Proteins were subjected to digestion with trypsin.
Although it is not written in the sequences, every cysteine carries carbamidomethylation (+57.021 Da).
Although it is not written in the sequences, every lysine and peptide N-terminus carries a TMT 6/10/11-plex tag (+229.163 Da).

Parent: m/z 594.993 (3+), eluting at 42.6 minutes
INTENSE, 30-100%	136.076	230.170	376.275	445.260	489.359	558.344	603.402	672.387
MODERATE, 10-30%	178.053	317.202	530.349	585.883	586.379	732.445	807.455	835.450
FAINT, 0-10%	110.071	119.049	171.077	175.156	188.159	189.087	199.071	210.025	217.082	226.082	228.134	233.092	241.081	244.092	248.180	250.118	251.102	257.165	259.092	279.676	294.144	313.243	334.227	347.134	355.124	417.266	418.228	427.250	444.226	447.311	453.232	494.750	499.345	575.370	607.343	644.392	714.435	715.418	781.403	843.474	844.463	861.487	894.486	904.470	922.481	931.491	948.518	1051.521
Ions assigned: y1 at 376.275, y2 at 489.359, y3 at 603.402, y4 at 732.445, y5 at 861.487, y6 at 948.518, b1 at 317.202, b2 at 445.260, b3 at 558.344, b4 at 672.387, b5 at 835.450, b6 at 922.481, b7 at 1051.521, y3-NH3 at 586.379, y4-H2O at 714.435, y4-NH3 at 715.418, y5-H2O at 843.474, y5-NH3 at 844.463, y6-NH3 at 931.491, b2-H2O at 427.250, b6-H2O at 904.470, a2 at 417.266, a3 at 530.349, a4 at 644.392, a5 at 807.455, a6 at 894.486, int(SE-CO) at 189.087, int(SE-H2O) at 199.071, int(SE) at 217.082, int(EN-H2O) at 226.082, int(LN) at 228.134, int(YS-H2O) at 233.092, int(EE-H2O) at 241.081, int(EN) at 244.092, int(YS) at 251.102, int(EE) at 259.092, immonium Y at 136.076, intact tag at 230.170
Putative peptide: SQLNYSEENLK (confidence 99%)
Chemical formula: C72[13C]8H129N17[15N]2O26 | Intensity explained: 85% | Observed mass: 1781.957 Da